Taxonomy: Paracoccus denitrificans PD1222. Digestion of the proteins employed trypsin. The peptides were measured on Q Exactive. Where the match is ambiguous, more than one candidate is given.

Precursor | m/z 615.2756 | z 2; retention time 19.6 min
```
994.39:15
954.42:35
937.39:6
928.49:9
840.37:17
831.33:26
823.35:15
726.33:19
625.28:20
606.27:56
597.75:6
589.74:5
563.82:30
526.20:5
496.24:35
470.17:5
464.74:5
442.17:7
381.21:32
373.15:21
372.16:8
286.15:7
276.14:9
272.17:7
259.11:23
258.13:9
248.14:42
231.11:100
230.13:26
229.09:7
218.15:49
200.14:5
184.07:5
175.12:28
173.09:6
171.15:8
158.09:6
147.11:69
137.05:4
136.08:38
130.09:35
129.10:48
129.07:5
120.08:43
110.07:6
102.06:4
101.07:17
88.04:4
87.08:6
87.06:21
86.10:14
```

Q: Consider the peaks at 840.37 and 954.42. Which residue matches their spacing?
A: It works out to 114.05, which fits asparagine (N) (residue mass 114.04).

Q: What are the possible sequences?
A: {"QFNNTEDYAK": "99%"}

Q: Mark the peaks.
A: imm(N) 87.06 | imm(D) 88.04 | a1 101.07 | imm(E) 102.06 | imm(F) 120.08 | y1-H2O 129.10 | y1-NH3 130.09 | imm(Y) 136.08 | y1 147.11 | y2-H2O 200.14 | y2 218.15 | NN internal 229.09 | a2 248.14 | b2-H2O 258.13 | b2-NH3 259.11 | b2 276.14 | b3-H2O 372.16 | b3-NH3 373.15 | y3 381.21 | y4 496.24 | precursor-H2O^2+ 606.27 | y5 625.28 | y6 726.33 | y7-NH3 823.35 | b7-H2O 831.33 | y7 840.37 | y8-NH3 937.39 | y8 954.42 | b8-H2O 994.39